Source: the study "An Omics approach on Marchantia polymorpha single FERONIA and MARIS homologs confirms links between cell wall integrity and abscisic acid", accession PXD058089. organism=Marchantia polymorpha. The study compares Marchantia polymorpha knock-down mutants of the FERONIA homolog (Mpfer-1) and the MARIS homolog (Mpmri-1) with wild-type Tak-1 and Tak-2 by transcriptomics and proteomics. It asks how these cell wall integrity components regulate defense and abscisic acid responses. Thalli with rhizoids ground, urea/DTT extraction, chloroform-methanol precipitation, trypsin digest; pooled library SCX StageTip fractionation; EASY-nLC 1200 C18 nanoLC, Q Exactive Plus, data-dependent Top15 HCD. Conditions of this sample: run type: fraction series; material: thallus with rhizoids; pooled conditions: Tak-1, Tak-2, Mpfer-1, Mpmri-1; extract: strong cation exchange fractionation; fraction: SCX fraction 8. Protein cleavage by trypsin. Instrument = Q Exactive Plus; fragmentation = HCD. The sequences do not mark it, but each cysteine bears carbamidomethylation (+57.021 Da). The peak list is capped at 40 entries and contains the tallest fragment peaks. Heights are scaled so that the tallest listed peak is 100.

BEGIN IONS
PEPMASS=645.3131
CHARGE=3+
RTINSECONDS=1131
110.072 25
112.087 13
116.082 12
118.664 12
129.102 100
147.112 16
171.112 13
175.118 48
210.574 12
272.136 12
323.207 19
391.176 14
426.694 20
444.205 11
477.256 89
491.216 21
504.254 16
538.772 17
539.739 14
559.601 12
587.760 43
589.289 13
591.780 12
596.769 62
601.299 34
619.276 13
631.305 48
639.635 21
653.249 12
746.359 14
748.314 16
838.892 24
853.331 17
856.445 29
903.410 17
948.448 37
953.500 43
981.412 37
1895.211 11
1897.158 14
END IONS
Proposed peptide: KEADAHEAEPPKPETER (prob. 99%)
Modified residues: none | Elemental formula: C81H128N24O31 | Monoisotopic mass: 1932.9177 Da | Matched intensity: 50% | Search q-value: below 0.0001 | Order not fixed by the main ion series: A3-D4, A5-E7, P11-K12, P13-E16
Assigned peaks: 175.118 y1, 631.305 y5, 856.445 y7, 953.500 y8, 477.256 y8 2+, 838.892 y15 2+, 559.601 y15 3+, 903.410 y16 2+, 444.205 b4, 391.176 b7 2+, 426.694 b8 2+, 981.412 b9, 491.216 b9 2+, 539.739 b10 2+, 639.635 prec-NH3 3+, 323.207 PPK internal, 110.072 immonium H, 112.087 immonium R-NH3